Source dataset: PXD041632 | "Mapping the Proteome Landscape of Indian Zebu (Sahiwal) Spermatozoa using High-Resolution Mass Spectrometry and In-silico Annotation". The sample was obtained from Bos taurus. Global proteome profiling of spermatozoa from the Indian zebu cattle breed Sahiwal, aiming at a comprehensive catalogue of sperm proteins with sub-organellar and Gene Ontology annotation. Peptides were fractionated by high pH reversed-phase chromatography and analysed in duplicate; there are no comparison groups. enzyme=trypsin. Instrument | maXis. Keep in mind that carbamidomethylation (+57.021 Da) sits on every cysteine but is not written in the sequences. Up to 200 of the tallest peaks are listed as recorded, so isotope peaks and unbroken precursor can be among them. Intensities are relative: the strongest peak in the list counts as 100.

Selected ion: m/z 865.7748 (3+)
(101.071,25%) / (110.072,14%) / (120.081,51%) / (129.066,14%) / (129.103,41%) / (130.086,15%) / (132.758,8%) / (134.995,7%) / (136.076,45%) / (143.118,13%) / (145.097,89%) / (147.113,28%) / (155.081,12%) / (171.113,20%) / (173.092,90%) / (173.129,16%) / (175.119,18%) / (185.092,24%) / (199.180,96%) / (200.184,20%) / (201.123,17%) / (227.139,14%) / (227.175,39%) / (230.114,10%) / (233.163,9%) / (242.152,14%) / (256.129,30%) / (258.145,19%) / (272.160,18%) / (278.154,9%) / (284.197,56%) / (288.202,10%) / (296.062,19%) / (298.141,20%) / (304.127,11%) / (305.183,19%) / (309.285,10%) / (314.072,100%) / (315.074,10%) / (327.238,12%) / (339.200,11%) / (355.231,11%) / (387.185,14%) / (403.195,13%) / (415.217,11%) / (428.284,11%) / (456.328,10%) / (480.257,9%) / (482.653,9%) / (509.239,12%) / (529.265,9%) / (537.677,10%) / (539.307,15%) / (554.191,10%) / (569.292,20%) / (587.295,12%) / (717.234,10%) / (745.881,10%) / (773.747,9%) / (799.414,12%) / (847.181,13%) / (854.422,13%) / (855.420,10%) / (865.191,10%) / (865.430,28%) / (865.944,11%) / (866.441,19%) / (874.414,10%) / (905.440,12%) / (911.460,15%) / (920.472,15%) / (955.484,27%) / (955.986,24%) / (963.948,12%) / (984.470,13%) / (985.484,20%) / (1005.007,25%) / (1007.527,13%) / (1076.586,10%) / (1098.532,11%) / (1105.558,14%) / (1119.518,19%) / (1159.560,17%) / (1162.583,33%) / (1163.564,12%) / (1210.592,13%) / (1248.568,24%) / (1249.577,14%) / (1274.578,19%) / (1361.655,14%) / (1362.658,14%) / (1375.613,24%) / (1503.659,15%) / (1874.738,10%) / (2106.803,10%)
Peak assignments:
147.113  y1
305.183  y3
1119.518  y10
1248.568  y11
1361.655  y12
955.484  y17²⁺
1005.007  y18²⁺
1162.583  y21²⁺
173.092  b2
272.160  b3
387.185  b4
587.295  b6
920.472  b9
129.103  y1-H2O
130.086  y1-NH3
201.123  y2-NH3
155.081  b2-H2O
569.292  b6-H2O
145.097  a2
284.197  internal LVA
415.217  internal VDSL
428.284  internal SVKI
136.076  immonium Y
955.986  y17²⁺ 13C
1249.577  y11 13C
1362.658  y12 13C
Proposed sequence: TAVDSLVAYSVKIETNENNLESAK
Est. probability: 0.90
Mods: none
Elemental formula: C111H183N29O42
Explained intensity: 38%
Bonds covered: 11 of 23
From protein: Cytoskeleton associated protein 4 (CKAP4, F1ME65)
Residues: 542-565
Neutral mass: 2594.303 Da
Residues whose order the peaks leave open: T1-A2, S5-L6, A8-Y9, S10-K12, T15-E21, S22-A23